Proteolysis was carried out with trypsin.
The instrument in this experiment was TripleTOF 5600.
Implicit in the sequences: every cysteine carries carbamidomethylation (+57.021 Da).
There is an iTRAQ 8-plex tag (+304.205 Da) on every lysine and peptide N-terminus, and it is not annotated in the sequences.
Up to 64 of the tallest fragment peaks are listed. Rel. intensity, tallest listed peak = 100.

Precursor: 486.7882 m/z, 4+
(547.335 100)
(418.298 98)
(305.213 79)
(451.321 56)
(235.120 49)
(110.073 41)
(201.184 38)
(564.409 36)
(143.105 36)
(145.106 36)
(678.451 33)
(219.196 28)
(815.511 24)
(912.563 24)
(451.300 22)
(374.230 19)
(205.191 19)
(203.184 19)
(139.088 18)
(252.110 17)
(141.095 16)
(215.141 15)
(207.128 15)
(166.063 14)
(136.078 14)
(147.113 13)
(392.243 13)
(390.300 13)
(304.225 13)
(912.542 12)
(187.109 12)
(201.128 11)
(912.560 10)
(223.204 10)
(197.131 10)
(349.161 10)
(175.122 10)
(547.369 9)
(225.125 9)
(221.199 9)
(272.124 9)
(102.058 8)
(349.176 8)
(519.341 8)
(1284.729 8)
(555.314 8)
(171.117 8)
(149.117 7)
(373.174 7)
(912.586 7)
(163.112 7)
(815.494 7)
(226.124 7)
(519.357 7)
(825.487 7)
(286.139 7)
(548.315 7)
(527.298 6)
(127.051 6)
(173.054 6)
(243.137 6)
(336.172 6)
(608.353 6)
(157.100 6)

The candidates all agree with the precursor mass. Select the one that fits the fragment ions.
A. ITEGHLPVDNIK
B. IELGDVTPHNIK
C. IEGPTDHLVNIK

IELGDVTPHNIK, candidate B.

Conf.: 0.99
Identified fragments:
- 451.321: y1
- 564.409: y2
- 678.451: y3
- 815.511: y4
- 912.560: y5
- 1284.729: y9
- 418.298: b1
- 547.335: b2
- 547.369: y2-NH3
- 390.300: a1
- 519.341: a2
- 272.124: int(GDV)
- 349.161: int(PHN)
- 373.174: int(GDVT)
- 110.073: immonium H
- 305.213: intact tag